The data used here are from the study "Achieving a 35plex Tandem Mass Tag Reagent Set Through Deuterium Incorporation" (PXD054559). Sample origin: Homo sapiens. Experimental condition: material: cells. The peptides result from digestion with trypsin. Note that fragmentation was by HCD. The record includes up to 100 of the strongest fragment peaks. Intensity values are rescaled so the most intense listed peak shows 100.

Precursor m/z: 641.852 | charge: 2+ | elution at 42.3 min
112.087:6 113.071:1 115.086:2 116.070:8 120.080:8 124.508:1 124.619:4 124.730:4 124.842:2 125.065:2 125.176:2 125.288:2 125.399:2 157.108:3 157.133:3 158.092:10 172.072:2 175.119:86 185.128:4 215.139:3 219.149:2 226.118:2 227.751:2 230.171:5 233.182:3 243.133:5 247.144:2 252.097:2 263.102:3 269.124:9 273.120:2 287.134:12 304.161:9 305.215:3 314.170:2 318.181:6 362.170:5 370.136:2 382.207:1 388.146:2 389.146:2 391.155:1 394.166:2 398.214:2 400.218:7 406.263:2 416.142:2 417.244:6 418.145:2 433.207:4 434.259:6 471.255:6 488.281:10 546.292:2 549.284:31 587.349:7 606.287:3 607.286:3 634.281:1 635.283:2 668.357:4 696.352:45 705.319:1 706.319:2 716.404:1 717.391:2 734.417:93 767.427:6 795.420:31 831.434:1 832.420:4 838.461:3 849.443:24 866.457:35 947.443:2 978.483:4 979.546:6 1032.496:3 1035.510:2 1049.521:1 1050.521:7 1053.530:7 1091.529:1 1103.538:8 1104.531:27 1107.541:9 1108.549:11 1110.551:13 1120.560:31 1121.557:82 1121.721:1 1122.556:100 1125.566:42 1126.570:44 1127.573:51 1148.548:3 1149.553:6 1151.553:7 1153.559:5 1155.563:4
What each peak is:
175.119: y1
304.161: y2
417.244: y3
488.281: y4
587.349: y5
734.417: y6
849.443: y7
434.259: b1
549.284: b2
696.352: b3
795.420: b4
866.457: b5
979.546: b6
157.108: y1-H2O
158.092: y1-NH3
287.134: y2-NH3
400.218: y3-NH3
471.255: y4-NH3
716.404: y6-H2O
717.391: y6-NH3
831.434: y7-H2O
832.420: y7-NH3
406.263: a1
668.357: a3
767.427: a4
838.461: a5
157.133: int AL-CO
185.128: int AL
215.139: int LE-CO
219.149: int FV-CO
243.133: int LE
247.144: int FV
263.102: int DF
314.170: int ALE
318.181: int FVA
362.170: int DFV
433.207: int DFVA
112.087: R-NH3 immonium
120.080: F immonium
305.215: cleaved tag
Proposed peptide: [+304.2071]-EDFVALER - very strong, 99%
PTMs: a TMTpro tag on the N-terminus | Molecular formula: C51[13C]7H92N12[15N]2O18 | Calculated monoisotopic mass: 1281.6890 Da | Observed mass: 1281.689 Da | Residues the ladder does not order: none